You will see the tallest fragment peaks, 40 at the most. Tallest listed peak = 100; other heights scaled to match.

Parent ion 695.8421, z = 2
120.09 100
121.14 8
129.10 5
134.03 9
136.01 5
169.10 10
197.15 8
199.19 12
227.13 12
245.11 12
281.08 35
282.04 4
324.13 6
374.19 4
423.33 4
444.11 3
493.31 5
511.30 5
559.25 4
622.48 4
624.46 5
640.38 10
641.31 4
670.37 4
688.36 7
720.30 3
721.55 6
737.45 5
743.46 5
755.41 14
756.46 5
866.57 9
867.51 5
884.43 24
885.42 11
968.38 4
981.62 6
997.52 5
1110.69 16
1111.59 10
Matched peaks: {"y1": 134.03, "y2": 281.08, "y9": 968.38, "b2": 227.13, "b3": 324.13, "b4": 423.33, "b7": 624.46, "b8": 737.45, "b9": 866.57, "b10": 981.62, "b11": 1110.69, "a2": 199.19, "imm(F)": 120.09, "b9 isotope": 867.51, "b11 isotope": 1111.59}
Peptide call: LLPVGGSLEDEFD
Probability correct: 99%
Mods: none
Chemical formula: C62H95N13O23
Monoisotopic mass: 1389.6664 Da
Mass error: +2.4 ppm
Explained intensity: 58%
Bond coverage: 9 of 12
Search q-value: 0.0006

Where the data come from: Sample source (organism): Homo sapiens. Sample details: material: neuron-derived exosomes from blood plasma; clinical group: Parkinson disease; extract: L1CAM immunocapture, S-trap tryptic digest. Digestion enzyme: trypsin. MS/MS on Orbitrap Fusion, fragmentation by HCD. Fragment tolerance: 0.5 m/z.